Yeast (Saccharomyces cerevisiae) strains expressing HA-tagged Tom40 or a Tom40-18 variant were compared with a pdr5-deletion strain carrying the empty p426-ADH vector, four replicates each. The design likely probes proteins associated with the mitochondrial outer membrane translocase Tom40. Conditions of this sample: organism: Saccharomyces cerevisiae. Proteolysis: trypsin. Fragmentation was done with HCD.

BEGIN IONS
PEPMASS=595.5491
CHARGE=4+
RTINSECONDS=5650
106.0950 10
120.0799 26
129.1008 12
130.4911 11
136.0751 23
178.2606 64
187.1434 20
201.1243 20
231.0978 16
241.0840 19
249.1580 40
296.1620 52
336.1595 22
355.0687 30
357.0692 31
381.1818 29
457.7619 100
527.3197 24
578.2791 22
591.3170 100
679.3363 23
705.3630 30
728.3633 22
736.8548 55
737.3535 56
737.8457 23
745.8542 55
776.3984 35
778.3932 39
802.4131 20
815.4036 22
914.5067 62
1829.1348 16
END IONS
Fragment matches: 591.3170 y5, 737.3535 b12-H2O²⁺ iso1, 745.8542 b12²⁺, 736.8548 b12-H2O²⁺, 296.1620 y5²⁺, 776.3984 y7, 705.3630 y6, 381.1818 y3, 120.0799 Imm-F, 527.3197 y5-CH4SO, 679.3363 b11-H2O²⁺, 241.0840 b2-H2O, 231.0978 a2, 129.1008 y1-H2O
Peptide: EEFDDKLKELQDIANPIM(+15.99)SK [90%]
Modifications: oxidation on M18 | Elemental formula: C103H167N25O37S | Calculated monoisotopic mass: 2378.1675 Da | Error: -0.1 ppm | Share of listed intensity explained: 47% | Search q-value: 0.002 | Stretches of unproven order: E1-D12, P16-I17, M18-K20